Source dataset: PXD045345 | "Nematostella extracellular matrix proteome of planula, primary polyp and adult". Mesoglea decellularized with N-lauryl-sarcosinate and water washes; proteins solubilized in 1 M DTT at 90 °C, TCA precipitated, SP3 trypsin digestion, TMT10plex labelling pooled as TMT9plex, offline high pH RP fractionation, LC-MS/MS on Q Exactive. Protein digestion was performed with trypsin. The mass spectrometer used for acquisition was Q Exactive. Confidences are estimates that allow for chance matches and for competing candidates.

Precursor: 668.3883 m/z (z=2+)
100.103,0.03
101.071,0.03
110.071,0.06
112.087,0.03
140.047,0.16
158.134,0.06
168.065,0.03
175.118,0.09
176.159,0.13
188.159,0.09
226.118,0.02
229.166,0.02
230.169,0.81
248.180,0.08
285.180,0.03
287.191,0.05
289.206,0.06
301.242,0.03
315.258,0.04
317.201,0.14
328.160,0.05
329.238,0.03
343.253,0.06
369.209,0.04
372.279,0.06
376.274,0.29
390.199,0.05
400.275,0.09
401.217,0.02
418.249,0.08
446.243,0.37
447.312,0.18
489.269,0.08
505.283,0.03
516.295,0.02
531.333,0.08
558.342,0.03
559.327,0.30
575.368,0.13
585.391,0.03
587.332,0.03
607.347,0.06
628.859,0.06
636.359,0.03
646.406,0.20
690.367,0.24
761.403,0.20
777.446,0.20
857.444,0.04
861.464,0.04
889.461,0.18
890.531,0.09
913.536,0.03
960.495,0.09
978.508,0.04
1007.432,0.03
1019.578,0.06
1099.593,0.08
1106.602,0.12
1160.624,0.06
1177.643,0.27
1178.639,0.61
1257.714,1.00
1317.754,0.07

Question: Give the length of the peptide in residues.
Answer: The peptide is 8 residues long.

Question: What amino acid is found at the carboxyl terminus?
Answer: Residue: lysine (K).

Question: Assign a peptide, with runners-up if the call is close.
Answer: (+229.16)-SQ(+0.98)IMAQAK(+229.16) (prob. 99%)

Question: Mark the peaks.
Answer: 230.17 -> intact tag, 446.24 -> b2, 559.33 -> b3, 376.27 -> y1, 690.37 -> b4, 761.40 -> b5, 777.45 -> y5, 646.41 -> y4, 447.31 -> y2, 889.46 -> b6, 317.20 -> b1, 575.37 -> y3, 960.50 -> b7, 890.53 -> y6, 531.33 -> a3, 418.25 -> a2, 289.21 -> a1, 1019.58 -> y7, 861.46 -> a6, 558.34 -> y3-17, 101.07 -> imm Q

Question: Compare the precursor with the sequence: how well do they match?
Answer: The error is -1.0 ppm relative to the theoretical m/z of 668.3890.